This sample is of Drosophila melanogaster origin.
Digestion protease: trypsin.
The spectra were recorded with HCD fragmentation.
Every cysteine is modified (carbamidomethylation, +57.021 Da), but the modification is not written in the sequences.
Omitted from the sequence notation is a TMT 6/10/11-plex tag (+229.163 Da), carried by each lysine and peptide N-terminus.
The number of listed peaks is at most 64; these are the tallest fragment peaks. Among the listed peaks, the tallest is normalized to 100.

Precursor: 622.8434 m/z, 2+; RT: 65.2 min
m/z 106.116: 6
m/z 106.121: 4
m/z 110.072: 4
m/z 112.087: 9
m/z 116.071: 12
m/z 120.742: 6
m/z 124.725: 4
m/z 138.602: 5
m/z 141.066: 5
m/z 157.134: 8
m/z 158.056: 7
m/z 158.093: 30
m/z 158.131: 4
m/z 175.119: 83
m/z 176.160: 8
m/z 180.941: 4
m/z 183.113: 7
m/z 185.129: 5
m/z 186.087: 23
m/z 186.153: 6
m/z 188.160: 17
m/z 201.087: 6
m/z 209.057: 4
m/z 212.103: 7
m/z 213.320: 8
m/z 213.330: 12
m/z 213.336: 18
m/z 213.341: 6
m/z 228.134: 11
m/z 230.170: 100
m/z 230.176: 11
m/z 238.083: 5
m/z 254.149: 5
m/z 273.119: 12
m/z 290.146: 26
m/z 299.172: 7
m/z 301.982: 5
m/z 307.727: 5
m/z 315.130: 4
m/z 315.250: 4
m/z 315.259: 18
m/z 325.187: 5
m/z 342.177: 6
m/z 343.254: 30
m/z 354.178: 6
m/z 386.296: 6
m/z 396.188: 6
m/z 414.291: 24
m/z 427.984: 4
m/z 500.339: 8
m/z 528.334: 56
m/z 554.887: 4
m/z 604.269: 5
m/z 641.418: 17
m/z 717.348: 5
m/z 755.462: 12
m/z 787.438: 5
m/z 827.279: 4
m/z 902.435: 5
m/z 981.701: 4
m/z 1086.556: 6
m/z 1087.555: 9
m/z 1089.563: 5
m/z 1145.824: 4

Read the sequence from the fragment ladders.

The precursor, m/z 622.8434 with charge state 2+, has neutral mass 1243.672 Da.

Take water plus a proton (19.018) as the start and read the y series from the C-terminus:
y1 175.119: +156.101 = R
y2 290.146: +115.027 = D
y(n) 604.269: +314.123 = a gap that fits Q + W (order open)
y(n) 717.348: +113.079 = L/I
y(n) 902.435: +185.087 = a gap that fits A + N, or G + Q (order open)
What remains between the final y ion and the whole peptide (MH+)? 342.24 = L/I with the terminal +229.16

b series from the N-terminal end, starting value H+ (1.007):
b1 343.254: +342.247 = L/I with the terminal +229.16
b2 414.291: +71.037 = A
b3 528.334: +114.043 = N
b4 641.418: +113.084 = L/I
b5 755.462: +114.044 = N

From b 755.462, y 290.146 and the neutral mass: 200.08 = a gap that fits A + E (order open)

Together the steps give LANLN<gap 200.08>DR, with each open stretch written as its mass. L is written for L/I.

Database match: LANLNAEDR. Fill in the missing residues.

- AE: calculated 200.080, observed 200.08
Total: 1243.672 Da calculated, 1243.672 Da from the precursor.

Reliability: confident
Assignments:
ion	m/z
y1	175.119
y2	290.146
y5	604.269
y6	717.348
y8	902.435
b1	343.254
b2	414.291
b3	528.334
b4	641.418
b5	755.462
y1-NH3	158.093
y2-NH3	273.119
a1	315.259
a2	386.296
a3	500.339
int AN	186.087
int AE	201.087
int NL	228.134
int ANL	299.172
int NAE	315.130
int NLN	342.177
immonium R-NH3	112.087
whole tag	230.170